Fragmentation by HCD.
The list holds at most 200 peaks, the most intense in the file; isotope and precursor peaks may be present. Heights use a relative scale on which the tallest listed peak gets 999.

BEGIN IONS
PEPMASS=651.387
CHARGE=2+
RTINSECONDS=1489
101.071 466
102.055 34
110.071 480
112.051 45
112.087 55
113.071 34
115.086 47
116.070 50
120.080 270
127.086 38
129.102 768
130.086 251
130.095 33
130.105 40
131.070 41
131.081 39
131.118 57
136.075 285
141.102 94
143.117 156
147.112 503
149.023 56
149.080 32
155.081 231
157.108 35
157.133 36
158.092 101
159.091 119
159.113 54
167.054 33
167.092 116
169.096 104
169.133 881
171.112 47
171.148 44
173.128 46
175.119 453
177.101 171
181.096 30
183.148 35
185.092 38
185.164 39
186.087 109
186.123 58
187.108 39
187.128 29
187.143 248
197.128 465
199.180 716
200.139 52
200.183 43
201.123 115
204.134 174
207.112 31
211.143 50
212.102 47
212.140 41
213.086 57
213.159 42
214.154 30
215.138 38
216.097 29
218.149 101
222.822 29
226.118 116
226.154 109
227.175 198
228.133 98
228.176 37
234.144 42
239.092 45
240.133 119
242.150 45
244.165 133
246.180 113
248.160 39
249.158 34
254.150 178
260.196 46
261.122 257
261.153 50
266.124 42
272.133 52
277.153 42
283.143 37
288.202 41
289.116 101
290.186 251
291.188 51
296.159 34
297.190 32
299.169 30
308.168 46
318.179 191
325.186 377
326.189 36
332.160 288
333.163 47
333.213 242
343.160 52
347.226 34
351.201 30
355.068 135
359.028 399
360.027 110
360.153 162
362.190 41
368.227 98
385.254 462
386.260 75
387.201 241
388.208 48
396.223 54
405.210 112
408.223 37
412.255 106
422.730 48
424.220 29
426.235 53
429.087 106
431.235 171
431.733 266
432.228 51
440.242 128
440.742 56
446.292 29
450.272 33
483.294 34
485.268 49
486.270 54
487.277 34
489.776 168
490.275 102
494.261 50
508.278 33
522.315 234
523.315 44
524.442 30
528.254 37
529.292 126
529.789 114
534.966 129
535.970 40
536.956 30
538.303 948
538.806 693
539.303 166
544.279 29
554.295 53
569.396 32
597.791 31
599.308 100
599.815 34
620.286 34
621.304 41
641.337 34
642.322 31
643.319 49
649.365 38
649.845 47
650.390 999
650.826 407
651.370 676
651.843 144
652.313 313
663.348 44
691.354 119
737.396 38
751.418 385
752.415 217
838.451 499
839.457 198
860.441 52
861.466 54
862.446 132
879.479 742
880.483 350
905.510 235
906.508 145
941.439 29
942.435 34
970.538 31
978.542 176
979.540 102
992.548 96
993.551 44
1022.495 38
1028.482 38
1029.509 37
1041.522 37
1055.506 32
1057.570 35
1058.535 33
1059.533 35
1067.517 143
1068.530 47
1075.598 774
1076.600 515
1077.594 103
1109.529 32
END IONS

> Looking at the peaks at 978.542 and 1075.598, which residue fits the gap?
The residue matching the gap of 97.056 is proline (P), residue mass 97.053.

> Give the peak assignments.
175.119,y1 +R
288.202,y2 +I
385.254,y3 +P
522.315,y4 +H
751.418,y6 +TQ
879.479,y7 +Q
440.242,y7(2+)
978.542,y8 +V
489.776,y8(2+)
1075.598,y9 +P
538.303,y9(2+)
227.175,b2 +LI
157.108,y1-H2O
158.092,y1-NH3
368.227,y3-NH3
861.466,y7-H2O
862.446,y7-NH3
431.235,y7-H2O(2+)
431.733,y7-NH3(2+)
529.292,y9-H2O(2+)
199.180,a2
325.186,internal PVQ
426.235,internal PVQT
554.295,internal PVQTQ
691.354,internal PVQTQH
101.071,imm. Q
110.071,imm. H
112.087,imm. R-NH3
200.183,a2 M+1
326.189,internal PVQ M+1
386.260,y3 M+1
440.742,y7(2+) M+1
490.275,y8(2+) M+1
523.315,y4 M+1
538.806,y9(2+) M+1
539.303,y9(2+) M+2
752.415,y6 M+1
880.483,y7 M+1
979.540,y8 M+1
1076.600,y9 M+1

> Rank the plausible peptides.
#1 LIPVQTQHPIR, 0.99

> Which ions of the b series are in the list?
b2.

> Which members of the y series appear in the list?
y1, y2, y3, y4, y6, y7, y8 and y9.